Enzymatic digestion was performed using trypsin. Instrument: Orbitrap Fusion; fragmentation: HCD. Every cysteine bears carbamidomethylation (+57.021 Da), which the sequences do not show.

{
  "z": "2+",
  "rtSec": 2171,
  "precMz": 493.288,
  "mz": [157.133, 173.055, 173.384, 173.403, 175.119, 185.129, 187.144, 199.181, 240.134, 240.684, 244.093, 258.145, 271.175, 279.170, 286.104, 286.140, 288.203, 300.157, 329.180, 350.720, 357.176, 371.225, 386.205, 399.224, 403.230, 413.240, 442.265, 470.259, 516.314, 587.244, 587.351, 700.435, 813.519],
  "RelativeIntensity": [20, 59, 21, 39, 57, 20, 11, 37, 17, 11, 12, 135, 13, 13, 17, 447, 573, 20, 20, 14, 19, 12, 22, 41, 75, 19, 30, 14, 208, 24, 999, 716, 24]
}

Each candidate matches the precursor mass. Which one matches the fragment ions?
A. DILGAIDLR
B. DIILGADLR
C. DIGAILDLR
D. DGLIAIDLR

Answer D: DGLIAIDLR.

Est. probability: 0.99
Peak identities: internal IA-CO (157.13), b2 (173.06), y1 (175.12), internal IA (185.13), a3 (258.15), y2-NH3 (271.18), b3 (286.14), y2 (288.20), internal AID (300.16), y6^2 (350.72), y3-NH3 (386.21), b4 (399.22), y3 (403.23), internal IAID (413.24), a5 (442.27), b5 (470.26), y4 (516.31), y5 (587.35), y6 (700.44), y7 (813.52)